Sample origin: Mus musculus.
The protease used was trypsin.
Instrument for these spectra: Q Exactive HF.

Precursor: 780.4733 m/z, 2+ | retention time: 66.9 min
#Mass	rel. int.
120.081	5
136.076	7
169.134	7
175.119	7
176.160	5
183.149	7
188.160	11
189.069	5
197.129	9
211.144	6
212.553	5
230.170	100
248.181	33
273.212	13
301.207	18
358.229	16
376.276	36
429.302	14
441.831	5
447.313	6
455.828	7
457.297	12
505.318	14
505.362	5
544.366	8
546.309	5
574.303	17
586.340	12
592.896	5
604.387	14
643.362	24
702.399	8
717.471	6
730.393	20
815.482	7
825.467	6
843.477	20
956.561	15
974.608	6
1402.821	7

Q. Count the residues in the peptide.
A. 11 residues in total.

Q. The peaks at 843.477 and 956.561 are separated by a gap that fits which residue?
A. Between the peaks lies a gap of 113.084, matching leucine or isoleucine (L/I), for which the residue mass is 113.084.

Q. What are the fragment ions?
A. 376.276 is y1 +K[TMT6plex] | 505.318 is y2 +E | 604.387 is y3 +V | 717.471 is y4 +I | 974.608 is y7 +GSL | 301.207 is b1 +[TMT6plex]-A | 358.229 is b2 +G | 457.297 is b3 +V | 586.340 is b4 +E | 643.362 is b5 +G | 730.393 is b6 +S | 843.477 is b7 +L | 956.561 is b8 +I | 825.467 is b7-H2O | 273.212 is a1 | 429.302 is a3 | 702.399 is a6 | 815.482 is a7 | 230.170 is cleaved tag

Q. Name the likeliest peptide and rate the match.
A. [TMT6plex]-AGVEGSLIVEK[TMT6plex] (prob. 99%)

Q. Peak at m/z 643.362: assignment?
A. The peak at m/z 643.362 is the ion b5, which here means the first 5 residues (AGVEG), charge 1+.

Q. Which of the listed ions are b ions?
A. b1, b2, b3, b4, b5, b6, b7 and b8.

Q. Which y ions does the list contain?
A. y1, y2, y3, y4 and y7.

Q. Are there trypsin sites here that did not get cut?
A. No, none.